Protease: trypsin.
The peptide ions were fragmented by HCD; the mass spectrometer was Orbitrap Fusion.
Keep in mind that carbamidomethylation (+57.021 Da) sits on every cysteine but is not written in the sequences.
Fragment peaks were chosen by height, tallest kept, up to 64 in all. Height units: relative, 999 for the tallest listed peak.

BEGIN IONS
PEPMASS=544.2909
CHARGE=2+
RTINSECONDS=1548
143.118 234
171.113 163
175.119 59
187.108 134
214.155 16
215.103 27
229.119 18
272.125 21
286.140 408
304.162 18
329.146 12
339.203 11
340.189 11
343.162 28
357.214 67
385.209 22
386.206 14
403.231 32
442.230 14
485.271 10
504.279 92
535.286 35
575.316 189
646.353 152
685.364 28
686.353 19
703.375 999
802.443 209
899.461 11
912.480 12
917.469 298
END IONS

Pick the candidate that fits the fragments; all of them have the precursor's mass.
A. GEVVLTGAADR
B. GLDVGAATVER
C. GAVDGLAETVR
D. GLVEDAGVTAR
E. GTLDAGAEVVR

B

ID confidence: 0.99
Assigned peaks: a2 = 143.12, b2 = 171.11, y1 = 175.12, internal DV-CO = 187.11, internal DV = 215.10, internal LD = 229.12, internal DVG = 272.13, b3 = 286.14, y2 = 304.16, internal DVGA = 343.16, a4 = 357.21, b4 = 385.21, y3-NH3 = 386.21, y3 = 403.23, b5 = 442.23, y4 = 504.28, precursor-H2O++ = 535.29, y5 = 575.32, y6 = 646.35, y7-NH3 = 686.35, y7 = 703.38, y8 = 802.44, y9-H2O = 899.46, y9 = 917.47